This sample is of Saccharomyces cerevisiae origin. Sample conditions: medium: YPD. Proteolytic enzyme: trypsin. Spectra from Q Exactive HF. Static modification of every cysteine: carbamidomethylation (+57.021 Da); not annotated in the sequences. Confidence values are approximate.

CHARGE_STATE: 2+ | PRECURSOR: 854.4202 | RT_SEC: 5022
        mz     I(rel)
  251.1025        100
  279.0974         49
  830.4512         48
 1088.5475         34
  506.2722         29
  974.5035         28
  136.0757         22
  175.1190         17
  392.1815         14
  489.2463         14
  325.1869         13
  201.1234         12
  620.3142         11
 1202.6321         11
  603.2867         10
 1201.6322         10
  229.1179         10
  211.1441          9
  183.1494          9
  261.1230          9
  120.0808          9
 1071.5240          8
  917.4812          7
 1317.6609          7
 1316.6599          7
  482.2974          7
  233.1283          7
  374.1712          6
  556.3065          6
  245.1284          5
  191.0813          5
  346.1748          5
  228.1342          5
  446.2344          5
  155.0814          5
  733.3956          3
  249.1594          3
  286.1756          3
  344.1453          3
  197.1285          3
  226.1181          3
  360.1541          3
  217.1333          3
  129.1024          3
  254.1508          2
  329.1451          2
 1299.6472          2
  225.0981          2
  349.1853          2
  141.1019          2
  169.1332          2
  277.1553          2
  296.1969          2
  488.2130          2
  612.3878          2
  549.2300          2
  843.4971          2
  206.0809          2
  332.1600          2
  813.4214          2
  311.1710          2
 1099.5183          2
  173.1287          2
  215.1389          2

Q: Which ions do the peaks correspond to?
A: 175.1190 [y1+]; 506.2722 [y4+]; 620.3142 [y5+]; 733.3956 [y6+]; 830.4512 [y7+]; 917.4812 [y8+]; 974.5035 [y9+]; 1201.6322 [y11+]; 1316.6599 [y12+]; 279.0974 [b2+]; 392.1815 [b3+]; 489.2463 [y4-NH3+]; 603.2867 [y5-NH3+]; 813.4214 [y7-NH3+]; 1071.5240 [y10-NH3+]; 374.1712 [b3-H2O+]; 251.1025 [a2+]; 183.1494 [int PI-CO]; 201.1234 [int LD-CO]; 211.1441 [int PI]; 228.1342 [int IN]; 229.1179 [int LD]; 233.1283 [int PY-CO]; 249.1594 [int YL-CO]; 261.1230 [int PY]; 277.1553 [int YL]; 325.1869 [int PIN]; 332.1600 [int PYA]; 136.0757 [Y immonium]; 1202.6321 [y11+ isotope]; 1317.6609 [y12+ isotope]

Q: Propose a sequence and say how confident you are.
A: DYLDINGSPINPYAR - 99%